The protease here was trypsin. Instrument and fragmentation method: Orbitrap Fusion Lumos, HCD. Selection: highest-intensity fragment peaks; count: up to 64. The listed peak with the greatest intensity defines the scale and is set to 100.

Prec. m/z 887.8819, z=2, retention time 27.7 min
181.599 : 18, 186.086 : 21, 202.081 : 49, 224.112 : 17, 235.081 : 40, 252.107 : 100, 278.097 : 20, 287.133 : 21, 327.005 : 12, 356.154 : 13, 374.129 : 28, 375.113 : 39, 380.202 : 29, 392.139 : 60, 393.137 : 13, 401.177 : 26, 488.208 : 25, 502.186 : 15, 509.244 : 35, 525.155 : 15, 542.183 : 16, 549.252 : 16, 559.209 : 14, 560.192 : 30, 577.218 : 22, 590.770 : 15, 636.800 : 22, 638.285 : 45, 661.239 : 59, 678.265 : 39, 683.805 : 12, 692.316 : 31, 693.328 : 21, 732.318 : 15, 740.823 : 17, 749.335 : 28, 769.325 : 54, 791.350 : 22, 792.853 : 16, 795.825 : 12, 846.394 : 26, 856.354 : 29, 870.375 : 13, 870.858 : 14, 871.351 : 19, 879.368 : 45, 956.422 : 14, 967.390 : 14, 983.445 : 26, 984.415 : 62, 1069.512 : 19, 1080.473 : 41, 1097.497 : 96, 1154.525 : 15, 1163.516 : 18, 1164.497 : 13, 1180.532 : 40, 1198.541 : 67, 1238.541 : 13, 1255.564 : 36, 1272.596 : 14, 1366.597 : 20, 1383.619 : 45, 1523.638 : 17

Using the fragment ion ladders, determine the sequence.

Precursor m/z = 887.8819, charge = 2+, neutral mass = 1773.749 Da.

For the y series, read from the C-terminus and start from water plus a proton (19.018):
y(n) 278.097: +259.079 = possibly C(+57.02) + V, or M + Q
y(n) 392.139: +114.042 = N
y(n) 577.218: +185.079 = possibly A + N, or G + Q
y(n) 678.265: +101.047 = T
y(n) 791.350: +113.085 = L/I
From the final y ion to the full peptide (MH+): 983.41 = a gap, not read here

b series read N-terminus first; origin at a proton (1.007):
b2 252.107: +251.100 = possibly H + N
b3 380.202: +128.095 = K
b4 509.244: +129.042 = E
b5 638.285: +129.041 = E
b6 769.325: +131.040 = M
b7 856.354: +87.029 = S
b8 984.415: +128.061 = Q
b9 1097.497: +113.082 = L/I
b10 1198.541: +101.044 = T
b11 1255.564: +57.023 = G
b12 1383.619: +128.055 = Q

Combined: (251.100 Da)KEEMSQLTGQN(259.079 Da). These steps give only the mass of each gap. I and L are not distinguished.

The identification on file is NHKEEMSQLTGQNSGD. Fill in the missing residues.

NH weighs 251.102, for the gap of 251.100.
SGD weighs 259.080, for the gap of 259.079.
Peptide mass: 1773.759 Da (calculated).

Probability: 99%
Ions assigned:
252.107	b2
1097.497	b9
1198.541	b10
984.415	b8
392.139	y4
661.239	y7-17
769.325	b6
202.081	int(NS)
1383.619	b12
879.368	p-17(2+)
638.285	b5
1080.473	b9-17
1180.532	b10-18
235.081	b2-17
375.113	y4-17
678.265	y7
1255.564	b11
509.244	b4
692.316	b12(2+)
560.192	y6-17
856.354	b7
380.202	b3
749.335	b13(2+)
374.129	y4-18
401.177	int(TGQN)
791.350	y8
577.218	y6
287.133	int(TGQ)
186.086	int(GQ)
278.097	y3
1366.597	b12-17
224.112	a2
740.823	b13-17(2+)
792.853	b14(2+)
549.252	b9(2+)
502.186	y5-18
590.770	b10-18(2+)
956.422	a8
559.209	y6-18
967.390	b8-17
1238.541	b11-17
683.805	b12-17(2+)